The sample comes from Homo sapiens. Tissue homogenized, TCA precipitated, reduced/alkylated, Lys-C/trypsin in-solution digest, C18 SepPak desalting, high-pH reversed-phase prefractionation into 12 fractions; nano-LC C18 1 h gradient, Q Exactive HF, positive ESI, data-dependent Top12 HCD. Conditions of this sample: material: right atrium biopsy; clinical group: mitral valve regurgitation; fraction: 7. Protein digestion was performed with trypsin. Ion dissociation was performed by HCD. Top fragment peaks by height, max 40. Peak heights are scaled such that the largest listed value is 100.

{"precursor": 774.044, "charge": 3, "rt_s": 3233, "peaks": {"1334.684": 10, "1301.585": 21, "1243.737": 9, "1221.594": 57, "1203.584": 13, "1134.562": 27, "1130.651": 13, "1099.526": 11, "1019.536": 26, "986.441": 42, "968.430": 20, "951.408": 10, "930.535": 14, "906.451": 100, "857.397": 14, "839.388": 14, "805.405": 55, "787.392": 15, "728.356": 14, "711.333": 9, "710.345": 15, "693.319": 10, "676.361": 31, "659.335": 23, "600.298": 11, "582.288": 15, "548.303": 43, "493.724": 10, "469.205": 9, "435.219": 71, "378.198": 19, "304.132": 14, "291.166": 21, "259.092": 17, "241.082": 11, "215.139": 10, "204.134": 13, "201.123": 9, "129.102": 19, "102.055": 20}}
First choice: EN[Deamidated]KNLQEEISDLTEQLGSSGK
Chance of being right: 50%
Other contenders: ENKN[Deamidated]LQEEISDLTEQLGSSGK, 45%
These differ only in where the modification sits.
Protein: Myosin-7 (MYH7, P12883)
Organism: Homo sapiens
Precursor neutral mass: 2319.110 Da
Peak labels, taking the likeliest candidate:
  102.055 a1+
  129.102 y1-H2O+
  201.123 int. IS
  204.134 y2+
  215.139 int. LT
  241.082 int. EE-H2O
  259.092 int. EE
  291.166 y3+
  378.198 y4+
  435.219 y5+
  469.205 b4-H2O+
  493.724 b8++
  548.303 y6+
  582.288 b5-H2O+
  600.298 b5+
  659.335 y7-NH3+
  676.361 y7+
  710.345 b6-H2O+
  711.333 b6-NH3+
  728.356 b6+
  787.392 y8-H2O+
  805.405 y8+
  839.388 b7-H2O+
  857.397 b7+
  906.451 y9+
  968.430 b8-H2O+
  986.441 b8+
  1019.536 y10+
  1099.526 b9+
  1134.562 y11+
  1203.584 y12-H2O+
  1221.594 y12+
  1301.585 b11+
  1334.684 y13+